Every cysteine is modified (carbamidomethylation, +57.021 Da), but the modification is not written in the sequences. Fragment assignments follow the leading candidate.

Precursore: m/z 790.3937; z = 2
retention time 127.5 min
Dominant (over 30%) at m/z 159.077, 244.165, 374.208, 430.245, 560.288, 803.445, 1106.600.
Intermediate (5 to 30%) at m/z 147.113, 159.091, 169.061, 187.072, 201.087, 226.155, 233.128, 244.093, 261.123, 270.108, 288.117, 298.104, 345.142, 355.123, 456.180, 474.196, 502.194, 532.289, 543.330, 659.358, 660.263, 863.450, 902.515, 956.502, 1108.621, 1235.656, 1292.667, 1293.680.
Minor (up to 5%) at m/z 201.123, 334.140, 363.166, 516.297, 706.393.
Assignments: 147.11: y1; 159.08: b2; 159.09: Imm-W; 169.06: internal EG-18; 187.07: internal EG; 201.09: internal AE; 226.16: y2-18; 233.13: internal PY-28; 244.09: internal GEG; 244.17: y2; 261.12: internal PY; 270.11: b3-18; 288.12: b3; 334.14: internal EGF; 345.14: b4; 374.21: internal PYL; 430.25: y3; 543.33: y4; 560.29: internal PYLW; 660.26: b7-18; 706.39: y5; 803.45: y6; 902.52: y7; 1106.60: y9; 1235.66: y10; 1292.67: y11; 1293.68: y11 13C
Match: SAEGEGFVPYLWPK [high]
Calculated monoisotopic mass: 1578.7718 Da
Precursor mass error: +0.6 ppm
Backbone bonds with an ion: 11 of 13
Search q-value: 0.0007

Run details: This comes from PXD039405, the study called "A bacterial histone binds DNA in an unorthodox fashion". Sample details: organism: Bdellovibrio bacteriovorus; material: cells; extract: whole cell extract; method: Q Exactive, HCD, 120 min gradient. The proteins had been digested by trypsin. Fragmentation was carried out by HCD.